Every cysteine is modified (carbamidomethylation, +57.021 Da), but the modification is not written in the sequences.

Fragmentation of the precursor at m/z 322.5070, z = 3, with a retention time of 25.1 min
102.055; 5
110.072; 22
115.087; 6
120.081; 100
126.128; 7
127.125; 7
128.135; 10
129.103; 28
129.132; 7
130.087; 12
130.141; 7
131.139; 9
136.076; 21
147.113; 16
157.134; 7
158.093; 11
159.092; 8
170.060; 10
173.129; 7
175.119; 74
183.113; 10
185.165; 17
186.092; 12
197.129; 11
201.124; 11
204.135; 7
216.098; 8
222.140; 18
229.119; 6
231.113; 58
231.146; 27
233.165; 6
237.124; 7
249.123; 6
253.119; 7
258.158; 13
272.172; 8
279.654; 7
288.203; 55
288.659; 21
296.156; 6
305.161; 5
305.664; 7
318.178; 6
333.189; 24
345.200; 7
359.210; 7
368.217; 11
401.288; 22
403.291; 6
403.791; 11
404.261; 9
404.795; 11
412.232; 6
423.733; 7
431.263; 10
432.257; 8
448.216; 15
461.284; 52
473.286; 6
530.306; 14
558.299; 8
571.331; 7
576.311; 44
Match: EFLDGTRK [confident]
Chemical formula: C42H68N12O14; Monoisotopic mass: 964.4978 Da; Mass error: +1.4 ppm; Intensity explained: 36%; From protein: Protein PML (PML, P29590); Location: 176-183; Species: Homo sapiens; Measured neutral mass: 964.499 Da; Order not shown by the fragments: E1-F2, T6-R7
Annotated peaks: a1+ = 102.055, imm F = 120.081, y1-H2O+ = 129.103, y1-NH3+ = 130.087, y1+ = 147.113, y4-H2O++ = 222.140, y4++ = 231.146, a2+ = 249.123, y5-H2O++ = 279.654, y5++ = 288.659, y6++ = 345.200, y3+ = 404.261, y4+ = 461.284, y5-H2O+ = 558.299, y5+ = 576.311

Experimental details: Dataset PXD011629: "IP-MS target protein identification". Monoclonal antibodies were used to immunoprecipitate their target proteins from cell culture extracts, maize or zebrafish tissue lysates. The specific bands, identified by comparison with a negative antibody control on SDS-PAGE and Western blot, were excised and analysed by LC-MS/MS to identify the antigen. Sample details: material: SDS-PAGE gel band of immunoprecipitate; treatment: immunoprecipitation with monoclonal antibody; extract: antibody pull-down, in-gel digest. The digestion used trypsin. The spectra were recorded with HCD fragmentation.